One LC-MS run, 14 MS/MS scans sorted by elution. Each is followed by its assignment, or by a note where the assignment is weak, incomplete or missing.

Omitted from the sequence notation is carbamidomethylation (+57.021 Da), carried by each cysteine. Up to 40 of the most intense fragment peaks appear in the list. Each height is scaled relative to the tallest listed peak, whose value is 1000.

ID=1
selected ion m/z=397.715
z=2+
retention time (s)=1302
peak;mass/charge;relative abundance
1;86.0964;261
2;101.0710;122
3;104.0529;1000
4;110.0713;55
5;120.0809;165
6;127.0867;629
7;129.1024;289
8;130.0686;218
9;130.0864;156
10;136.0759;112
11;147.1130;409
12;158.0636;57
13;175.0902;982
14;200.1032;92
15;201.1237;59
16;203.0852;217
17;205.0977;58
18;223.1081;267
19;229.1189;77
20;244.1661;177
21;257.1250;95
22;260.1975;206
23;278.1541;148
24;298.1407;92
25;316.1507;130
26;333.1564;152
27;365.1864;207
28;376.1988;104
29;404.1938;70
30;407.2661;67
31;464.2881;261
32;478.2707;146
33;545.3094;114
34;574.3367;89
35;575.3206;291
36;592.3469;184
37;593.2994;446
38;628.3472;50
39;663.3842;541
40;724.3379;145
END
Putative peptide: MAQGFLK
Reliability: 0.99
Theoretical neutral mass: 793.4156 Da
Residues whose order the peaks leave open: none
Ions assigned: y1 147.11, y2 260.20, y3 407.27, y4 464.29, y5 592.35, y6 663.38, b2 203.09, y1-18 129.10, y1-17 130.09, y5-17 575.32, a2 175.09, internal AQ 200.10, internal GF 205.10, internal AQG 257.13, internal QGF 333.16, internal AQGF 404.19, immonium L/I 86.10, immonium Q 101.07, immonium M 104.05, immonium F 120.08

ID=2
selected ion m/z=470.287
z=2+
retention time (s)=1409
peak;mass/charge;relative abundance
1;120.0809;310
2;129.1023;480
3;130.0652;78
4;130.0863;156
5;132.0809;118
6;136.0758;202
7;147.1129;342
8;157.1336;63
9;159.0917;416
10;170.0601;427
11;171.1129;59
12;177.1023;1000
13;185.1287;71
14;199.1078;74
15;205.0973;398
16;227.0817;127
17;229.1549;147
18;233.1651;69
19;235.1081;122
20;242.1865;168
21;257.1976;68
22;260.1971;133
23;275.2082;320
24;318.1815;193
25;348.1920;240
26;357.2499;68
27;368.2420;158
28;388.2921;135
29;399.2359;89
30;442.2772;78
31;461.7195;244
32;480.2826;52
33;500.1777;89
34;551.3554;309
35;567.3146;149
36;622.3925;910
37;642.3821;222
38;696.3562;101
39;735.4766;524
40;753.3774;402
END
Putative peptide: GFIAYIKK
Reliability: 0.99
Theoretical neutral mass: 938.5589 Da
Residues whose order the peaks leave open: G1-F2
Ions assigned: y1 147.11, y2 275.21, y3 388.29, y4 551.36, y5 622.39, y6 735.48, y6^2+ 368.24, b2 205.10, b3 318.18, y1-18 129.10, y1-17 130.09, y2-18 257.20, a2 177.10, internal IA-28 157.13, internal IA 185.13, internal AY 235.11, internal IK 242.19, internal IAY 348.19, immonium F 120.08, immonium Y 136.08
Probable second peptide in the scan: WGESGYIK, 2+, precursor 470.23. Ions: y2 260.20, y4 480.28, y5 567.31, y6 696.36, y7 753.38

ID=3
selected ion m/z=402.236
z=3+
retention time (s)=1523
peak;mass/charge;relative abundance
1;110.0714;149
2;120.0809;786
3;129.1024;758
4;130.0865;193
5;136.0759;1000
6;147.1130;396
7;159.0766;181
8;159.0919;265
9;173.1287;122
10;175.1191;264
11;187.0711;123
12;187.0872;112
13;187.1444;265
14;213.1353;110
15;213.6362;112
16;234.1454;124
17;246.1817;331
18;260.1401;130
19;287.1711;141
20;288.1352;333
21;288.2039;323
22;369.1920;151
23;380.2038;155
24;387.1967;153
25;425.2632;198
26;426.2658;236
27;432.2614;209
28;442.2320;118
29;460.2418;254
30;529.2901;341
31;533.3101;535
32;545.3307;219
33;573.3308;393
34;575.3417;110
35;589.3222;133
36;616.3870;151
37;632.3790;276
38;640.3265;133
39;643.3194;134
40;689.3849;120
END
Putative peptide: TKETIVTWVK
Reliability: 0.99
Theoretical neutral mass: 1203.6863 Da
Residues whose order the peaks leave open: T1-T4
Ions assigned: y1 147.11, y2 246.18, y3 432.26, y4 533.31, y5 632.38, b4 460.24, b5 573.33, y1-18 129.10, y1-17 130.09, b4-18 442.23, a5 545.33, immonium W 159.09

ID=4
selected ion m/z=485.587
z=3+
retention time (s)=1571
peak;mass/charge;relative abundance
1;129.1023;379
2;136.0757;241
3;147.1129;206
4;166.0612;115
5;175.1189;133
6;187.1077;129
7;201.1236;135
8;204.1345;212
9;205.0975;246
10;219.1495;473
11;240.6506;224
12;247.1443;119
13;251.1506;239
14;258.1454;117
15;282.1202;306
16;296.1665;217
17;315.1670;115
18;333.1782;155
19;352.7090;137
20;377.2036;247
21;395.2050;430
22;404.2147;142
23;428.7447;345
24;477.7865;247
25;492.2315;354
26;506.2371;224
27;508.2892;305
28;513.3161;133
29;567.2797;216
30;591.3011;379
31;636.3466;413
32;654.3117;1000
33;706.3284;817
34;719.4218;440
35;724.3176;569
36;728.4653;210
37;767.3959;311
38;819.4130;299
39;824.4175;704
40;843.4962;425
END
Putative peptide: GSHIIQIDVDTEK
Reliability: 0.99
Theoretical neutral mass: 1453.7413 Da
Residues whose order the peaks leave open: G1-H3, T11-E12
Ions assigned: y1 147.11, y3 377.20, y4 492.23, y5 591.30, y6 706.33, y7 819.41, b3 282.12, b4 395.21, b5 508.29, b6 636.35, y1-18 129.10, y2-18 258.15
Probable second peptide in the scan: FGISYAEGK, 2+, precursor 486.25. Ions: y2 204.13, b2 205.10, y3 333.18, y4 404.21, y5 567.28, y6 654.31, y7 767.40, y8 824.42

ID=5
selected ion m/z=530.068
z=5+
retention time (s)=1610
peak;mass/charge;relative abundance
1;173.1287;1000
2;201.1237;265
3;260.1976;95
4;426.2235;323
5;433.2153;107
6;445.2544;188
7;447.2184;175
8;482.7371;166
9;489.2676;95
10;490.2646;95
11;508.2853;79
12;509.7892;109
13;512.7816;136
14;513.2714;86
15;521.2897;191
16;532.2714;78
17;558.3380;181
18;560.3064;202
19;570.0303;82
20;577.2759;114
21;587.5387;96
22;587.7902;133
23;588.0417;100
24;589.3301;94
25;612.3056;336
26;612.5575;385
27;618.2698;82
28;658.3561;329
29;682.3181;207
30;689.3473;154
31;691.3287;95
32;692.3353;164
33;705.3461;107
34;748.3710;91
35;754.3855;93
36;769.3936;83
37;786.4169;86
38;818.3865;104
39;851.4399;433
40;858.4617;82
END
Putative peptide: SLVAYHEVGHAVCGTLTPGHDAVQK
Reliability: 0.60
Could also be: other - 0.40
Ions assigned: y5 560.31, y7 754.39, y8 851.44, y8^2+ 426.22, y13^2+ 692.34, b2 201.12, a2 173.13, internal PGHDAV 577.28

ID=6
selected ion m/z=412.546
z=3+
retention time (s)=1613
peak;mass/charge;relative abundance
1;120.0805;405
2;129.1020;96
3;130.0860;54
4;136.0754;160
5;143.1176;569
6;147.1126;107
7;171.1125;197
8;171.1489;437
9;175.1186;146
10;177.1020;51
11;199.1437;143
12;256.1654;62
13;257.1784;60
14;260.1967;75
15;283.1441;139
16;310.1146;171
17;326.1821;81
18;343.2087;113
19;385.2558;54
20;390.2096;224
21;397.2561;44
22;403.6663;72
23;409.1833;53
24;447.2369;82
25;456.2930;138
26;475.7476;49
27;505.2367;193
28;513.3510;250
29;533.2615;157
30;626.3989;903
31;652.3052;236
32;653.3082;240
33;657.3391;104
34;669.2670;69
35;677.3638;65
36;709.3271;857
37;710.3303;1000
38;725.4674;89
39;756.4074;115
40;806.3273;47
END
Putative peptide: GLDGHVMEHLK
Reliability: 0.99
Theoretical neutral mass: 1234.6128 Da
Residues whose order the peaks leave open: G1-L2
Ions assigned: y1 147.11, y2 260.20, y3 397.26, y5 657.34, y6 756.41, y7^2+ 447.24, y8^2+ 475.75, y9^2+ 533.26, b2 171.11, b7 710.33, y1-18 129.10, y1-17 130.09, a2 143.12, internal DGH 310.11, internal DGHV 409.18
Probable second peptide in the scan: VVGIIPAR, 2+, precursor 412.77. Ions: y1 175.12, b2 199.14, b3 256.17, y3 343.21, y4 456.29, y6 626.40, y7 725.47

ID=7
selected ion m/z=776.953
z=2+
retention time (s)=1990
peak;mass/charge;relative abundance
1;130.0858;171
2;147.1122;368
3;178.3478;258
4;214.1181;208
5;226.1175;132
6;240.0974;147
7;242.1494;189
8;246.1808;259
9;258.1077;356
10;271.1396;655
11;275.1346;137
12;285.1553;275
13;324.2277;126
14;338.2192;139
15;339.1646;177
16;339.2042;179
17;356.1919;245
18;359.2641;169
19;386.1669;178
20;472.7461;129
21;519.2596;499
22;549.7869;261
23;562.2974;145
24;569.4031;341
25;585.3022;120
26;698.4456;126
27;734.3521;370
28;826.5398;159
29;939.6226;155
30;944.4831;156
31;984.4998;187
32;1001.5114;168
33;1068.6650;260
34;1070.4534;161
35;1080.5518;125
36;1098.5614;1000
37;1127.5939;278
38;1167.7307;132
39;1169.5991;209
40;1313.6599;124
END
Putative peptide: GAEQVELKEPILVK
Reliability: 0.99
Theoretical neutral mass: 1551.8872 Da
Residues whose order the peaks leave open: G1-E3, P10-I11
Ions assigned: y1 147.11, y2 246.18, y3 359.26, y5 569.40, y6 698.45, y7 826.54, y8 939.62, y9 1068.67, y10 1167.73, b3 258.11, b4 386.17, b9 984.50, y1-17 130.09, b3-18 240.10, internal PIL 324.23
Probable second peptide in the scan: VNGIAPGPIGGTPGMSK, 2+, precursor 776.91. Ions: b2 214.12, b3 271.14, y5 519.26, y8 734.35, y10 944.48, y11 1001.51, y12 1098.56, y13 1169.60

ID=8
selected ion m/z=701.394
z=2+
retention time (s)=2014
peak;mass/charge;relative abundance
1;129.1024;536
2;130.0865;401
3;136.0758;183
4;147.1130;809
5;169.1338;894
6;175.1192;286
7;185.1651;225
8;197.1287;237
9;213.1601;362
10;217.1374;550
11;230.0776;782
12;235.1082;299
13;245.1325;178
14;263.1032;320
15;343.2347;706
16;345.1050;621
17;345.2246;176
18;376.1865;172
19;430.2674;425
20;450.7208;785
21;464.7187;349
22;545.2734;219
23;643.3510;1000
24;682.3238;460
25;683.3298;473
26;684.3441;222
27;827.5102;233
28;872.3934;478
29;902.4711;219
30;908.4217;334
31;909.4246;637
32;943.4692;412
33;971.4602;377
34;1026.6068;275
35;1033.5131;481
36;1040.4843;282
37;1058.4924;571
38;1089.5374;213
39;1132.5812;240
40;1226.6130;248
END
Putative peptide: DFLAQGVRPSALK
Reliability: 0.90
Theoretical neutral mass: 1400.7776 Da
Residues whose order the peaks leave open: D1-F2, A4-Q5, G6-L12
Ions assigned: y1 147.11, y8 827.51, y10 1026.61, b2 263.10, b3 376.19, y1-18 129.10, y1-17 130.09, a2 235.11
Probable second peptide in the scan: DWREDGIVSPVK, 2+, precursor 700.86. Ions: y3 343.23, y4 430.27, b7 872.39, b8 971.46, b9 1058.49

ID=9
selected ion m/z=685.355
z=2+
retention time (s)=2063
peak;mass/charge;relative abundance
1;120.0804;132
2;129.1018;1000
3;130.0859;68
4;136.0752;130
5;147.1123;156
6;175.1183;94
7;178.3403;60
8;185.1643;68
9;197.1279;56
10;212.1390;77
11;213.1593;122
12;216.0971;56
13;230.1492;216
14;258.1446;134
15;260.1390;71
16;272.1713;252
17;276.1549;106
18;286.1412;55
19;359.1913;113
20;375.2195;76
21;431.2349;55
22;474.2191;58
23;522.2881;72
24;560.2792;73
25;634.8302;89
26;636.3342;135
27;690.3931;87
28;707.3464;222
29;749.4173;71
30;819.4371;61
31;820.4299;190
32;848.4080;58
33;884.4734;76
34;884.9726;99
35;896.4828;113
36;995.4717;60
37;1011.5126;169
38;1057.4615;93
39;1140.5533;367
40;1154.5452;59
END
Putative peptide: TKEDFINFVEK
Reliability: 0.99
Theoretical neutral mass: 1368.6925 Da
Residues whose order the peaks leave open: none
Ions assigned: y1 147.11, y2 276.15, y3 375.22, y4 522.29, y5 636.33, y6 749.42, y7 896.48, y8 1011.51, y9 1140.55, y10^2+ 634.83, b2 230.15, b3 359.19, b4 474.22, b7 848.41, b8 995.47, y1-18 129.10, y1-17 130.09, y2-18 258.14, b2-18 212.14, immonium F 120.08
Probable second peptide in the scan: QLENYKNETILFEQQR, 3+, precursor 685.02. Ions: y1 175.12, y3 431.23, y4 560.28, y5 707.35, y6 820.43

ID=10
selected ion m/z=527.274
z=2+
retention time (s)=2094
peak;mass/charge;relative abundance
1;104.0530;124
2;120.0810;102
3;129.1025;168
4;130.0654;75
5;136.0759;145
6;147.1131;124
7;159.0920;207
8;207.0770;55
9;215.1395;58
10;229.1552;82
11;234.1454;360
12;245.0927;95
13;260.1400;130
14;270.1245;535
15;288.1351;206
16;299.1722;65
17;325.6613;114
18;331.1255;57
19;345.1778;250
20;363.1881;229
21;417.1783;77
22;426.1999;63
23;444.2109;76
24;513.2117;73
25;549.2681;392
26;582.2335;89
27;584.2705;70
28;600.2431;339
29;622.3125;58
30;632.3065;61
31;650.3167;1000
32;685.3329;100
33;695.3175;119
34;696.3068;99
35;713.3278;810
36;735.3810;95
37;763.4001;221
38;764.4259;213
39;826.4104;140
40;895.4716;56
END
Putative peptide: ASMGSFAAALK
Reliability: 0.90
Theoretical neutral mass: 1052.5325 Da
Residues whose order the peaks leave open: A1-S2, G4-L10
Ions assigned: y1 147.11, y8 764.43, y9 895.47, y1-18 129.10, immonium M 104.05, immonium F 120.08

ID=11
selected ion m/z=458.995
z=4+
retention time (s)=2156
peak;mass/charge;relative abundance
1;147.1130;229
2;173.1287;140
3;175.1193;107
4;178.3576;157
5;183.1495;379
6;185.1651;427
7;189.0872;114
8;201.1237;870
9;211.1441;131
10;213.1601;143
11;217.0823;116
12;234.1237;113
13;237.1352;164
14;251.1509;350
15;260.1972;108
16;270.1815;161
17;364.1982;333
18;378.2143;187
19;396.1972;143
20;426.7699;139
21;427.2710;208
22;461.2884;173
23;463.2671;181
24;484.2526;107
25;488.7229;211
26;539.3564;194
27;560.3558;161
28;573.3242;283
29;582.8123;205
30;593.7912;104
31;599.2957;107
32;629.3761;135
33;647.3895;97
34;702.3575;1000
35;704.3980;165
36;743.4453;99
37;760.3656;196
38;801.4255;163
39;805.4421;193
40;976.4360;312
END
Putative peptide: LHPIVSPISEFEHAEK
Reliability: 0.99
Theoretical neutral mass: 1831.9468 Da
Residues whose order the peaks leave open: L1-H2, P3-I4, P7-I8, S9-E10, F11-E12, H13-E15
Ions assigned: y1 147.11, y4 484.25, y6 760.37, y8 976.44, y8^2+ 488.72, y10^2+ 593.79, y10^3+ 396.20, b2 251.15, b4 461.29, b5 560.36, b6 647.39, b6-18 629.38

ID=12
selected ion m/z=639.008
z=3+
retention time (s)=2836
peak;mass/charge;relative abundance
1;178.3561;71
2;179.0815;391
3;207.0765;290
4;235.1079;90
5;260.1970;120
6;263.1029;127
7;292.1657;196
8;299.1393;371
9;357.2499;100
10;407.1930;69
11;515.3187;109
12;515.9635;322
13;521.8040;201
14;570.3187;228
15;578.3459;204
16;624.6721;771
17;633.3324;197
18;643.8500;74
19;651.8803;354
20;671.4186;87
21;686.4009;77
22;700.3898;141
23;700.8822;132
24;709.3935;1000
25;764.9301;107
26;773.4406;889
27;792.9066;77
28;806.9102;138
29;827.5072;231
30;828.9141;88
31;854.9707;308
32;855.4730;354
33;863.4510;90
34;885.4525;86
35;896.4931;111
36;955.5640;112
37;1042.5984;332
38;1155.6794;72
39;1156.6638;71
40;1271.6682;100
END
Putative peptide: YYREFLSEGVRPSAIK
Reliability: 0.45
Could also be: YYREFLSEGVRPSALK - 0.45
The I/L forms fit the peaks equally well.
Ions assigned under the best match: y2 260.20, y5 515.32, y6 671.42, y8 827.51, y11 1156.66, y11-17^2+ 570.32, a2 299.14, precursor-17^3+ 633.33

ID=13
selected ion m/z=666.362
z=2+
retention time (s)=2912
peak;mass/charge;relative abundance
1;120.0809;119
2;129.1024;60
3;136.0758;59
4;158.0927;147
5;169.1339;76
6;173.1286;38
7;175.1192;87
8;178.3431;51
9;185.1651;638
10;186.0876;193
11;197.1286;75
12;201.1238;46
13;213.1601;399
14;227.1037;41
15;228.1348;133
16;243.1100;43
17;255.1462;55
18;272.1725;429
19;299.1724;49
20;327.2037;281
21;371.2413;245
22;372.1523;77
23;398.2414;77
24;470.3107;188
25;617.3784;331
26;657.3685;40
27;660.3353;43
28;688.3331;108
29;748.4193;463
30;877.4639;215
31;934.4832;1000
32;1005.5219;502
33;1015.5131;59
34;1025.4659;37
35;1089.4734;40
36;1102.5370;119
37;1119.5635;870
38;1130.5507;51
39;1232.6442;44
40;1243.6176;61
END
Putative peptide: VLNAGEMFVVPR
Reliability: 0.99
Theoretical neutral mass: 1330.7067 Da
Residues whose order the peaks leave open: none
Ions assigned: y1 175.12, y2 272.17, y3 371.24, y4 470.31, y5 617.38, y6 748.42, y7 877.46, y8 934.48, y9 1005.52, y10 1119.56, y11 1232.64, b2 213.16, b3 327.20, b4 398.24, y1-17 158.09, y2-17 255.15, y10-17 1102.54, a2 185.17, internal VP-28 169.13, internal NA 186.09, internal VP 197.13, internal LN 228.13, internal NAG 243.11, internal LNA 299.17, internal NAGE 372.15, immonium F 120.08

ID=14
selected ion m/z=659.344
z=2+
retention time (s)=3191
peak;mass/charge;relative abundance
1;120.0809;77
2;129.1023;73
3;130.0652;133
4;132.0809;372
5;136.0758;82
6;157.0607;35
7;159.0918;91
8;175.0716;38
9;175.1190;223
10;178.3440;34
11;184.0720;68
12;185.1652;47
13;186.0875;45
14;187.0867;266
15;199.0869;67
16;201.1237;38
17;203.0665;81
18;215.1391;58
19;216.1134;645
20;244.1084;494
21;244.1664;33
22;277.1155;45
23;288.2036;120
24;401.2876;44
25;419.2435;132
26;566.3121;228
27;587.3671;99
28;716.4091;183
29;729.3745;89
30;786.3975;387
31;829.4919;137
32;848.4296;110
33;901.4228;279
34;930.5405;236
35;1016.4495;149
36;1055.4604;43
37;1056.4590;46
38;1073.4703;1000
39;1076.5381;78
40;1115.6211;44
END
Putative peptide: SDGQTIEWLLR
Reliability: 0.99
Theoretical neutral mass: 1316.6725 Da
Residues whose order the peaks leave open: S1-D2, G3-Q4
Ions assigned: y1 175.12, y2 288.20, y3 401.29, y4 587.37, y5 716.41, y6 829.49, y7 930.54, y9 1115.62, b2 203.07, a2 175.07, immonium W 159.09
Probable second peptide in the scan: GWGDDGYFMIR, 2+, precursor 658.79. Ions: b2 244.11, y3 419.24, y4 566.31, y5 729.37, y6 786.40, y7 901.42, y8 1016.45, y9 1073.47

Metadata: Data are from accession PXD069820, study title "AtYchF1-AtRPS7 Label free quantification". The sample material stems from Arabidopsis thaliana. Sample conditions: material: whole seedlings; time: 11 days old. Cleavage enzyme: trypsin. Tandem mass spectra were obtained on Orbitrap Fusion Lumos by means of HCD fragmentation.